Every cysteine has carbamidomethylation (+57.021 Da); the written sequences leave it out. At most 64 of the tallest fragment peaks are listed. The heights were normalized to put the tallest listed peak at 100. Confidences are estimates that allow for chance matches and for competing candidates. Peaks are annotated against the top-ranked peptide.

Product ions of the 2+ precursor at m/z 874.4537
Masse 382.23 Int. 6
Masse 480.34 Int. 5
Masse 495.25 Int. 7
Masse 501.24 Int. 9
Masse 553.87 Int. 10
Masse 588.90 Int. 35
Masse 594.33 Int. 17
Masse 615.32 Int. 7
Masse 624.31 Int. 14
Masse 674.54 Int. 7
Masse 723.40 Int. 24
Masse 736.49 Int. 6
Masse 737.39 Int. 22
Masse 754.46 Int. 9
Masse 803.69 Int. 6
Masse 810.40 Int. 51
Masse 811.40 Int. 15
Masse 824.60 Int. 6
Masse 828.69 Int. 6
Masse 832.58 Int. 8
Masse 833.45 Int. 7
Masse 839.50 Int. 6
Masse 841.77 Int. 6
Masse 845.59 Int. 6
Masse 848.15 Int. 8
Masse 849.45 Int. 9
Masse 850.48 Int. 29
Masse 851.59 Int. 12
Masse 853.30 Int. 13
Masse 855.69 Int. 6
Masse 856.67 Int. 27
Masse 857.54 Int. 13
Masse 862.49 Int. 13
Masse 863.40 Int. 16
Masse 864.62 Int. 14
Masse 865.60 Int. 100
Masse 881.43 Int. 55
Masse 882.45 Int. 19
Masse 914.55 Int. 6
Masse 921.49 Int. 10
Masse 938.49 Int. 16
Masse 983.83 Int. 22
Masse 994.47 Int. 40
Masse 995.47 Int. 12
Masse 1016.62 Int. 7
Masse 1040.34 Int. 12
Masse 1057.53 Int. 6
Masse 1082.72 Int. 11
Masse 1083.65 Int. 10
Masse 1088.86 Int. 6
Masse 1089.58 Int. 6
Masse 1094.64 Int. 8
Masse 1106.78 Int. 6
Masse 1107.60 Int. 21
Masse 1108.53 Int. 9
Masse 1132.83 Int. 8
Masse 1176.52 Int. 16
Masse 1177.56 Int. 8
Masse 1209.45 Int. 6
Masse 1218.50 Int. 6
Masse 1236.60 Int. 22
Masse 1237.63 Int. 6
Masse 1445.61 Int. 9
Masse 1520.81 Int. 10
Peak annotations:
480.34 y4
594.33 y5 +N
723.40 y6 +E
810.40 y7 +S
881.43 y8 +A
994.47 y9 +I
1107.60 y10 +L
1236.60 y11 +E
1520.81 y14 +NGL
754.46 b7
938.49 b9 +IA
863.40 y8-H2O
1089.58 y10-H2O
382.23 b4-NH3
495.25 b5-NH3
624.31 b6-NH3
736.49 b7-H2O
737.39 b7-NH3
849.45 b8-H2O
850.48 b8-NH3
921.49 b9-NH3
839.50 a8
865.60 p-H2O(2+)
811.40 y7 13C
851.59 b8-NH3 13C
882.45 y8 13C
995.47 y9 13C
1108.53 y10 13C
1237.63 y11 13C
Possible peptides:
1) QVNGLELIASENFASR 99%
Precursor error: +1.6 ppm
Share of listed intensity explained: 62%
Backbone bonds with an ion: 9 of 15
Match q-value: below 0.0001
Order taken from the database: Q1-V2, N3-L5, F13-R16

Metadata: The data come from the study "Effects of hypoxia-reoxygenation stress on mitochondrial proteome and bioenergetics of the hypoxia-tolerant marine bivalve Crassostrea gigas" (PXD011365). Taxonomy: Magallana gigas. Sample conditions: material: gill mitochondria; extract: phosphoprotein-enriched mitochondrial proteins. The peptides result from digestion with trypsin. Fragment m/z values are accurate only to about 0.5.